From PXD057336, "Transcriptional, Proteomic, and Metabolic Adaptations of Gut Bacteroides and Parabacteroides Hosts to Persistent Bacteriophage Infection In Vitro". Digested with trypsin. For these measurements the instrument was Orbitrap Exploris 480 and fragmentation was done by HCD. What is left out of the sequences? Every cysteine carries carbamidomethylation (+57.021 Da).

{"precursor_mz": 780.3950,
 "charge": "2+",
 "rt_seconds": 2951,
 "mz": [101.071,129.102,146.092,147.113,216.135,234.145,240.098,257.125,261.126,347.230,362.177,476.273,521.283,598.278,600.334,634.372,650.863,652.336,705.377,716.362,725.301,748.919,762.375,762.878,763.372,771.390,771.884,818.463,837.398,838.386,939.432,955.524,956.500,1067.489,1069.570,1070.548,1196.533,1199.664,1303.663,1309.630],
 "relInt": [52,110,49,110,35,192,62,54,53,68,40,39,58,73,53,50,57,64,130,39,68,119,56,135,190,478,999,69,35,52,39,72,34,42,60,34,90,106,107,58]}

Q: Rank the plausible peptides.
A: QQSFNHITQELSK
Match probability: 99%

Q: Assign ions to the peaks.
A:
prec-NH3++ 771.88
prec-H2O++ 771.39
y(2)+ 234.15
y(6)+ 705.38
y(1)+ 147.11
y(1)-H2O+ 129.10
y(11)+ 1303.66
b(10)-NH3+ 1196.53
b(10)-H2O++ 598.28
y(8)+ 955.52
y(7)+ 818.46
b(6)-NH3+ 725.30
y(3)+ 347.23
y(11)++ 652.34
b(2)-NH3+ 240.10
y(9)+ 1069.57
b(11)-NH3+ 1309.63
b(2)+ 257.13
b(7)-NH3+ 838.39
a(1)+ 101.07
b(9)-NH3+ 1067.49
y(4)+ 476.27
b(8)-NH3+ 939.43
y(12)++ 716.36
y(2)-H2O+ 216.14
b(7)-H2O+ 837.40